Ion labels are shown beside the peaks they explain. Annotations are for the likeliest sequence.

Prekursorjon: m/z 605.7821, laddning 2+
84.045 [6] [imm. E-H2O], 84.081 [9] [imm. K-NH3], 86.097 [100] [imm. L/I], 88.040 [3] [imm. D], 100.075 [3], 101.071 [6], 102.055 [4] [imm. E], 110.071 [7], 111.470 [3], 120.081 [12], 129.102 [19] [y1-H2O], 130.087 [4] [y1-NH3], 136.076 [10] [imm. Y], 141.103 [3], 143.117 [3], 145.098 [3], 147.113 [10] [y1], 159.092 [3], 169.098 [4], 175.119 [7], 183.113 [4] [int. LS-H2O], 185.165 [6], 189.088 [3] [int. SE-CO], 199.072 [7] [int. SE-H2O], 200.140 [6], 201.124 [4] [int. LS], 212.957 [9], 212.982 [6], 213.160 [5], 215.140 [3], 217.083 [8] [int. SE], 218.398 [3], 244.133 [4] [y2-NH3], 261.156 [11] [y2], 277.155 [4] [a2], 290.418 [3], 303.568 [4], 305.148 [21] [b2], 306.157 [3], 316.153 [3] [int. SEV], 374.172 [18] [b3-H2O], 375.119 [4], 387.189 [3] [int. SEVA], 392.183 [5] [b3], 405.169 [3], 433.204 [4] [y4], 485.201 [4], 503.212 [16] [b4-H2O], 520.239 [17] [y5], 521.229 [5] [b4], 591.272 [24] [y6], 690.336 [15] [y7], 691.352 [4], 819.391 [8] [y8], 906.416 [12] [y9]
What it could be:
- (fo)-YLSEVASGDNK (confidence 90%)
Formula: C51H79N13O21 | Error: -1.4 ppm | Matched intensity: 76% | Cleavages seen: 8 of 10 | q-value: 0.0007 | Protein match: 14-3-3 protein beta/alpha (YWHAB, P68250) | Location: 130-140 | Species: Bos taurus

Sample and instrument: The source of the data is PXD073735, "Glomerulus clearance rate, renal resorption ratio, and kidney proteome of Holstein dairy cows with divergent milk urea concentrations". Organism(s): Bos taurus. The sample: strain: German Holstein; material: kidney cortex and medulla; medium: total mixed ration, 15% crude protein. Protein digestion was performed with trypsin. Analysis was carried out on Q Exactive HF.